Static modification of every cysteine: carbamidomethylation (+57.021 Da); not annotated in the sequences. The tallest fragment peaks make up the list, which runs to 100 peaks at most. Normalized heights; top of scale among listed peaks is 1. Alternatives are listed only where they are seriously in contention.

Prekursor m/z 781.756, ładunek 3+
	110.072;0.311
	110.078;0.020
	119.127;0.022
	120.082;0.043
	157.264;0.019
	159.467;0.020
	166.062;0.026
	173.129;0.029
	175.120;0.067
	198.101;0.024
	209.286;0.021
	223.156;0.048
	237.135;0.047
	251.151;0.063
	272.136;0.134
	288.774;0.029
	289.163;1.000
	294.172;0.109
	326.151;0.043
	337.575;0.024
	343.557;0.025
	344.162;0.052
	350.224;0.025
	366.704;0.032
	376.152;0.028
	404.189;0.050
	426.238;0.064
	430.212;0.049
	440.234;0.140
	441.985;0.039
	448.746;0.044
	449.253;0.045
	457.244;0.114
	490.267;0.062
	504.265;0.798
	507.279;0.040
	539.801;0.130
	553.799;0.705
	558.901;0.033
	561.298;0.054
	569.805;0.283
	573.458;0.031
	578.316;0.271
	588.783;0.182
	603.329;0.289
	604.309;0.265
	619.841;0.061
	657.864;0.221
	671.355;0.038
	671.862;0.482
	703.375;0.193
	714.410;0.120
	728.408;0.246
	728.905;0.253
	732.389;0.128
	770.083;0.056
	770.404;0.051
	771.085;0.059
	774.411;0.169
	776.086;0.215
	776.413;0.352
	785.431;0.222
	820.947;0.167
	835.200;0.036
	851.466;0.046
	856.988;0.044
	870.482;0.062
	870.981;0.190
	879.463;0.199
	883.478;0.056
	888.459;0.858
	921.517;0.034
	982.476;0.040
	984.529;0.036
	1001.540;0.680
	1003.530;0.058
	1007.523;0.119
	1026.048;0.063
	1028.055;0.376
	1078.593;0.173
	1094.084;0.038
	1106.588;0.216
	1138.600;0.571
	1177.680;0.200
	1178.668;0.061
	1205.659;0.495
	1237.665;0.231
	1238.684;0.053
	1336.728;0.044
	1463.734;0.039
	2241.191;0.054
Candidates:
  HRGGVAPGFQVVHLNAVTVDNR (0.99)
Chemical formula: C102H163N35O29 | Calculated mass: 2342.2356 Da | Matched intensity: 81% | Backbone bonds with an ion: 16 of 21 | Protein: Zinc finger MYND domain-containing protein 19 (ZMYND19, Q96E35) | Observed mass: 2342.246 Da
Fragment assignments: 110.07 -> imm(H), 120.08 -> imm(F), 175.12 -> y1, 223.16 -> int. HL-CO, 237.14 -> int. VH, 251.15 -> int. HL, 272.14 -> y2-NH3, 289.16 -> y2, 294.17 -> b2, 366.70 -> b8++, 404.19 -> y3, 430.21 -> int. PGFQ, 440.23 -> b9++, 504.27 -> b10++, 507.28 -> b5, 553.80 -> b11++, 561.30 -> b6-NH3, 569.81 -> y10++, 578.32 -> b6, 603.33 -> b12++, 604.31 -> y5, 671.86 -> b13++, 703.38 -> y6, 728.41 -> b14++, 728.91 -> b14++ M+1, 732.39 -> b8, 774.41 -> y7, 776.09 -> precursor-NH3+++, 776.41 -> b15-H2O++, 785.43 -> b15++, 820.95 -> b16++, 851.47 -> a9, 870.48 -> b17++, 879.46 -> b9, 883.48 -> y16++, 888.46 -> y8, 984.53 -> y9-NH3, 1001.54 -> y9, 1007.52 -> b10, 1028.06 -> b20++, 1078.59 -> a11, 1106.59 -> b11, 1138.60 -> y10, 1205.66 -> b12, 1237.67 -> y11, 1336.73 -> y12

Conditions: Source species: Homo sapiens. Digested with trypsin. Method used for fragmentation: HCD.